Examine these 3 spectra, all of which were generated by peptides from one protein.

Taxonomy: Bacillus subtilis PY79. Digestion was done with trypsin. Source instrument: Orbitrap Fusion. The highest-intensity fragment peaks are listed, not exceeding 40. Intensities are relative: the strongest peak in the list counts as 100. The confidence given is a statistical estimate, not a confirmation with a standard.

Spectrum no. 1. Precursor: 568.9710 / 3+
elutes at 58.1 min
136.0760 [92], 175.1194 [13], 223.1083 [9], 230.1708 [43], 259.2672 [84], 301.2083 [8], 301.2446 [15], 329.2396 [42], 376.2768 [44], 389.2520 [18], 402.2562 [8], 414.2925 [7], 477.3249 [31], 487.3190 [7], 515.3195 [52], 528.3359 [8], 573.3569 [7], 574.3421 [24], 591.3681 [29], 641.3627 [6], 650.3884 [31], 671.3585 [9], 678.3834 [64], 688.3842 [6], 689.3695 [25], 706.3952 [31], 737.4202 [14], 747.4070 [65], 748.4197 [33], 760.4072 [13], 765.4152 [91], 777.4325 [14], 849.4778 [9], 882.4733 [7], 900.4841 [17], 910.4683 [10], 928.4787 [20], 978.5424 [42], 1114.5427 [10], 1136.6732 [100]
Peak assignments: 376.2768: y1, 477.3249: y2, 591.3681: y3, 706.3952: y4, 777.4325: y5, 329.2396: b1, 515.3195: b2, 678.3834: b3, 765.4152: b4, 928.4787: b5, 1114.5427: b7, 573.3569: y3-H2O, 574.3421: y3-NH3, 688.3842: y4-H2O, 689.3695: y4-NH3, 760.4072: y5-NH3, 747.4070: b4-H2O, 910.4683: b5-H2O, 301.2446: a1, 650.3884: a3, 737.4202: a4, 900.4841: a5, 136.0760: imm(Y), 230.1708: cleaved tag
Best match: (tmt)-VWYSYADNTK(tmt), probability 0.99

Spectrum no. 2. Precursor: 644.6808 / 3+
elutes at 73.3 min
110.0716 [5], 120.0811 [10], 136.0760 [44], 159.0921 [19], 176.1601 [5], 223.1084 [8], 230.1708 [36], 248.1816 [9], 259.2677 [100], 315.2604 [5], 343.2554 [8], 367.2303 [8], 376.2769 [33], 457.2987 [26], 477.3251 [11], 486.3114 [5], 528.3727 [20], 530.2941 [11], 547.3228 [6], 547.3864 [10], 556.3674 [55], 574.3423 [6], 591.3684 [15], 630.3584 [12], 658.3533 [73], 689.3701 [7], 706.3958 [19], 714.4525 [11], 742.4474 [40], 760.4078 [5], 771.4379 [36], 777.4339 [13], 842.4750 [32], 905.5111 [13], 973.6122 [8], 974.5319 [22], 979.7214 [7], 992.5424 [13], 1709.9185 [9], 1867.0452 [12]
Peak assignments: 376.2769: y1, 477.3251: y2, 591.3684: y3, 706.3958: y4, 777.4339: y5, 343.2554: b1, 457.2987: b2, 556.3674: b3, 742.4474: b4, 905.5111: b5, 992.5424: b6, 574.3423: y3-NH3, 689.3701: y4-NH3, 760.4078: y5-NH3, 974.5319: b6-H2O, 315.2604: a1, 528.3727: a3, 714.4525: a4, 136.0760: imm(Y), 159.0921: imm(W), 230.1708: cleaved tag
Best match: (tmt)-INVWYSYADNTK(tmt), probability 0.99

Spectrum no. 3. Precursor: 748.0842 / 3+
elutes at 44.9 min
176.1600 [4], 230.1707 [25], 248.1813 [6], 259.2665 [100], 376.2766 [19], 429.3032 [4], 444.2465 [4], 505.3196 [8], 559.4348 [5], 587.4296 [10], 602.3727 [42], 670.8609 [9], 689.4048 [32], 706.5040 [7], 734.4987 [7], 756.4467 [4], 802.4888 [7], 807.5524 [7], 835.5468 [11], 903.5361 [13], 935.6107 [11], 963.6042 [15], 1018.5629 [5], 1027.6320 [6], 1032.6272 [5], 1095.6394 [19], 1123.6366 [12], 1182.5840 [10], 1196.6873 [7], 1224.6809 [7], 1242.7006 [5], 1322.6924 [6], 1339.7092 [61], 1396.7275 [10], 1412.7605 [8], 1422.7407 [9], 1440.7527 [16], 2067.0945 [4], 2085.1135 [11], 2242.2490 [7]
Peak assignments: 376.2766: y1, 505.3196: y2, 602.3727: y3, 689.4048: y4, 802.4888: y5, 903.5361: y6, 1018.5629: y7, 587.4296: b1, 734.4987: b2, 835.5468: b3, 963.6042: b4, 1123.6366: b5, 1224.6809: b6, 1339.7092: b7, 1440.7527: b8, 1322.6924: b7-NH3, 1422.7407: b8-H2O, 559.4348: a1, 706.5040: a2, 807.5524: a3, 935.6107: a4, 1095.6394: a5, 1196.6873: a6, 1412.7605: a8, 2242.2490: p, 230.1707: cleaved tag
Best match: (tmt)-K(tmt)FTQC(cam)TN(deam)TISPEK(tmt), probability 0.99

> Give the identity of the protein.
Spore coat protein E (cotE, P14016).

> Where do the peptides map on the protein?
KFTQCTNTISPEK (18-30), INVWYSYADNTK (62-73), VWYSYADNTK (64-73).

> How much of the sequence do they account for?
Sequence coverage: 25/181 residues, 14%.